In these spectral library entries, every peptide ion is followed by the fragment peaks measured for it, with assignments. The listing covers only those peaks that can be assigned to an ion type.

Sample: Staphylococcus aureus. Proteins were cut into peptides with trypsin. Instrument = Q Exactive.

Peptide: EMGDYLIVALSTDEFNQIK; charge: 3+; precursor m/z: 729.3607
120.081,8 "immonium F";129.102,6 "y1-H2O";130.086,9 "y1-NH3";
136.075,20 "immonium Y";147.113,11 "y1";171.113,10 "internal-VA";
213.160,15 "internal-IV";243.079,14 "b2-H2O";249.159,7 "internal-YL-CO";
260.196,14 "y2";277.154,21 "internal-YL";284.196,18 "internal-IVA";
388.255,10 "y3";390.238,10 "internal-YLI";415.127,43 "b4-H2O";
449.201,14 "internal-GDYL";502.297,22 "y4";578.191,40 "b5-H2O";
649.366,33 "y5";691.272,34 "b6-H2O";709.283,28 "b6";
778.411,27 "y6";804.358,28 "b7-H2O";822.367,27 "b7";
893.435,58 "y7";921.440,13 "b8";992.476,13 "b9";
994.483,55 "y8";1064.492,14 "y9-NH3";1081.517,100 "y9";
1194.602,34 "y10";1364.698,12 "y12"
Estimated probability: 99%

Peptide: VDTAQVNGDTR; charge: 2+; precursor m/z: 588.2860
215.102,18 "b2";276.166,57 "y2";301.152,11 "internal-TAQ";
369.177,14 "b4-H2O";430.712,14 "y8++";448.217,18 "y4";
562.255,62 "y5";661.326,100 "y6";772.356,27 "y7-NH3";
789.384,96 "y7";860.421,77 "y8";961.468,34 "y9";
1076.500,37 "y10"
Estimated probability: 99%

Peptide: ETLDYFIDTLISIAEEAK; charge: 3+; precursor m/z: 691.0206
120.081,6 "immonium F";129.102,2 "y1-H2O";136.075,5 "immonium Y";
147.112,3 "y1";199.071,4 "internal-DT-H2O";200.139,2 "y2-H2O";
201.087,6 "internal-AE";201.123,6 "y2-NH3";203.102,2 "a2";
213.087,5 "b2-H2O";217.082,2 "internal-DT";218.149,11 "y2";
229.118,7 "internal-LD";231.097,4 "b2";233.165,3 "internal-FI-CO";
251.102,4 "internal-DY-CO";259.092,2 "internal-EE";261.160,3 "internal-FI";
272.160,3 "internal-SIA";279.097,3 "internal-DY";283.143,5 "internal-YF-CO";
311.139,5 "internal-YF";326.170,6 "b3-H2O";329.181,8 "y3-H2O";
330.129,10 "internal-AEE";347.191,8 "y3";376.186,3 "internal-FID";
392.181,3 "internal-LDY";401.165,4 "internal-AEEA";401.202,4 "internal-SIAE";
426.166,6 "internal-DYF";430.738,2 "y8++";443.250,2 "internal-IDTL";
458.224,4 "y4-H2O";476.235,12 "y4";530.242,5 "y5-NH3";
539.250,5 "internal-LDYF";547.271,36 "y5";594.278,2 "a5";
604.259,18 "b5-H2O";622.276,7 "b5";660.355,28 "y6";
729.377,3 "y7-H2O";741.345,2 "a6";747.387,100 "y7";
751.328,18 "b6-H2O";769.338,13 "b6";842.461,4 "y8-H2O";
854.427,2 "a7";860.471,61 "y8";864.410,8 "b7-H2O";
882.421,9 "b7";973.554,9 "y9";997.448,7 "b8";
1074.600,7 "y10";1080.486,11 "b9-H2O";1098.498,9 "b9";
1171.618,5 "y11-H2O";1189.628,8 "y11";1193.574,4 "b10-H2O";
1211.588,3 "b10";1302.722,2 "y12"
Estimated probability: 99%